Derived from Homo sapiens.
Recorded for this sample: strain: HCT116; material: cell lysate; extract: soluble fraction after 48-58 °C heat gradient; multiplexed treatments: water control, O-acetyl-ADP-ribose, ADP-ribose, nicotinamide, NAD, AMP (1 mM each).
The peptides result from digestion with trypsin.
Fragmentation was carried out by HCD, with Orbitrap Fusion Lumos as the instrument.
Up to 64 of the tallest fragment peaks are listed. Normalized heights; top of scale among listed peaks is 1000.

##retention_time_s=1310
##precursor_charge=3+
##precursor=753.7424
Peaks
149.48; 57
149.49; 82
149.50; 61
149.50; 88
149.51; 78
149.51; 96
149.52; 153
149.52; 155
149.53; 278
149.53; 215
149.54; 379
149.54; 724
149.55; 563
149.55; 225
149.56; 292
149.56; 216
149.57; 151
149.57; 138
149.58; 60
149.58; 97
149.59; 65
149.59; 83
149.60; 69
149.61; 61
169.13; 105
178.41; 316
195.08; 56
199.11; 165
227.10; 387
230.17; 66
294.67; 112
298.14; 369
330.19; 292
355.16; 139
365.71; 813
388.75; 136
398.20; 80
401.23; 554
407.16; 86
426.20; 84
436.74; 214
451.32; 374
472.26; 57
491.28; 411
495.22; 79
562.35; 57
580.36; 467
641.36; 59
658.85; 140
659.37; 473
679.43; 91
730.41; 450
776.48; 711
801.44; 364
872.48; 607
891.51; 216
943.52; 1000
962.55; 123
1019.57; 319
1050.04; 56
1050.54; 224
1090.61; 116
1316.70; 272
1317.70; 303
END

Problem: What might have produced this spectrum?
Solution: [TMTpro]-GEPAAAAAPEAGAS[Formyl]PVEK[TMTpro] 90%

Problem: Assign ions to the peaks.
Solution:
y1 +K[TMTpro]: 451.32
y2 +E: 580.36
y3 +V: 679.43
y4 +P: 776.48
y4(2+): 388.75
y5 +S[Formyl]: 891.51
y6 +A: 962.55
y7 +G: 1019.57
y8 +A: 1090.61
y10 +PE: 1316.70
y10(2+): 658.85
b2 +[TMTpro]-GE: 491.28
b4 +PA: 659.37
b5 +A: 730.41
b6 +A: 801.44
b7 +A: 872.48
b8 +A: 943.52
y2-H2O: 562.35
b4-H2O: 641.36
int EP-CO: 199.11
int EP: 227.10
int EPA: 298.14
int PEAG: 355.16
int PEAGA: 426.20
y10 M+1: 1317.70